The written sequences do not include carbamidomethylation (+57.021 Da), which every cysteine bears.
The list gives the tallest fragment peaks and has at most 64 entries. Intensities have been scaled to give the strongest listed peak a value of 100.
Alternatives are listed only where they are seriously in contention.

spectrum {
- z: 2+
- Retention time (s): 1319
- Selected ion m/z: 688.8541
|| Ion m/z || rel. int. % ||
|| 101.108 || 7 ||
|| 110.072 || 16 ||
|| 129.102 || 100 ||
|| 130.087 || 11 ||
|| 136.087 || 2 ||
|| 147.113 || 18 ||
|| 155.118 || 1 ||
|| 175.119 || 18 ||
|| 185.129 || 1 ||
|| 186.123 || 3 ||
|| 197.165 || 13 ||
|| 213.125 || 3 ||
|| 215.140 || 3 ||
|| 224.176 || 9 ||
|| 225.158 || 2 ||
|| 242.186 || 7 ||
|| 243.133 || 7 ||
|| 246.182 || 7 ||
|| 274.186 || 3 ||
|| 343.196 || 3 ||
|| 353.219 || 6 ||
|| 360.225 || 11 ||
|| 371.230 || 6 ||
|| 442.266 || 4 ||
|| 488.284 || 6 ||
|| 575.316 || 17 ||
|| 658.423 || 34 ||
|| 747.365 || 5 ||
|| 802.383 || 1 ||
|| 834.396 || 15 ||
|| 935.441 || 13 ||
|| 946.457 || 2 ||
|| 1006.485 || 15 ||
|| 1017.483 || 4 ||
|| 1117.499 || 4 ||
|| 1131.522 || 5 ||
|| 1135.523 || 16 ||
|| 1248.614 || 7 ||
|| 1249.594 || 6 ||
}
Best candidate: KLEATSGDSGANVK - 99%
Modifications: none; Theoretical neutral mass: 1375.6943 Da; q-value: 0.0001; From protein: V-type proton ATPase subunit G2 (VHA-G2, O82629); Residues: 56-69; Species: Arabidopsis thaliana; Precursor neutral mass: 1375.694 Da; Order not fixed by the main ion series: G7-D8
Fragment matches: y1-H2O = 129.102, y1 = 147.113, y6 = 575.316, y12 = 1135.523, y9 = 834.396, y11 = 1006.485, y10 = 935.441, y1-NH3 = 130.087, y3 = 360.225, b2-H2O = 224.176, int(LE) = 243.133, y13 = 1248.614, b2 = 242.186, y2 = 246.182, a1 = 101.108, b3 = 371.230, b3-H2O = 353.219, y5 = 488.284, b12 = 1131.522, y8 = 747.365, b11 = 1017.483, y12-H2O = 1117.499, b4 = 442.266, y3-NH3 = 343.196, int(LE-CO) = 215.140, b2-NH3 = 225.158, b10 = 946.457, b8 = 802.383

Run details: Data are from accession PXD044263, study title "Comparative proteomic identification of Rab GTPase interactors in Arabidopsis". Organism: Arabidopsis thaliana. The sample: strain: Col-0; material: roots; treatment: naphthyl acetic acid; dose: 5 µM; time: 3 days after treatment (17 days growth); medium: 0.3x Murashige and Skoog, 1% sucrose, liquid; extract: anti-GFP co-immunoprecipitation of crosslinked microsomes. The protein sample was treated with trypsin for digestion. Data acquired on Q Exactive.